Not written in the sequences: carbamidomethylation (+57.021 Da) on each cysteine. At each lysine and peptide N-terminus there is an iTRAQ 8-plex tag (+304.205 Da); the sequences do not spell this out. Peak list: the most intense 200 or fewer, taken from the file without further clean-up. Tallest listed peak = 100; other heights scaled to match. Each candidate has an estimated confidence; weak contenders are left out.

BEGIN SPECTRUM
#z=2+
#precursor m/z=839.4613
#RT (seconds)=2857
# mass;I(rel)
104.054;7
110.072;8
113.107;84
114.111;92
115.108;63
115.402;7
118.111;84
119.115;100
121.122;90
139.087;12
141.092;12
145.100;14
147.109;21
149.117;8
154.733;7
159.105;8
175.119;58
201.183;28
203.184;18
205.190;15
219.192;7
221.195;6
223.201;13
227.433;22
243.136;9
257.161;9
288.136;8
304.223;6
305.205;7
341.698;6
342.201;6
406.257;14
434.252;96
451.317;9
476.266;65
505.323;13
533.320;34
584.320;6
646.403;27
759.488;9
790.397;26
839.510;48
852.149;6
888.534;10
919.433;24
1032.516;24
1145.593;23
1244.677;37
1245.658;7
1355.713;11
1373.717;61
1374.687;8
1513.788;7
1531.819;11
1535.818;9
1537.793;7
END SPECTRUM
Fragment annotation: 104.054 is imm(M), 113.107 is reporter ion, 114.111 is reporter ion, 115.108 is reporter ion, 118.111 is reporter ion, 119.115 is reporter ion, 121.122 is reporter ion, 175.119 is y1, 243.136 is LE internal, 257.161 is y2-NH3, 406.257 is a1, 434.252 is b1, 476.266 is y4, 505.323 is a2, 533.320 is b2, 646.403 is b3, 759.488 is b4, 790.397 is y7, 888.534 is b5, 919.433 is y8, 1032.516 is y9, 1145.593 is y10, 1244.677 is y11
Rank 1: EVLLEAQDMAVR (prob. 99%)
Calculated mass: 1676.9074 Da; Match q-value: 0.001

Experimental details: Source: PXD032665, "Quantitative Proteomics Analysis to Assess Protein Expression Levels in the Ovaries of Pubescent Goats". The sample analysed here came from Capra hircus. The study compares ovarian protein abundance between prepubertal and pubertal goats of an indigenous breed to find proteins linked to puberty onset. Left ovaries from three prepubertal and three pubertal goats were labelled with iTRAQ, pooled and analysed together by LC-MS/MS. Experimental condition: strain: Anhui white goat; material: ovary; itraq mix: prepubertal and pubertal ovaries. The peptides come from proteins digested with trypsin. Mass spectrometer: Q Exactive HF.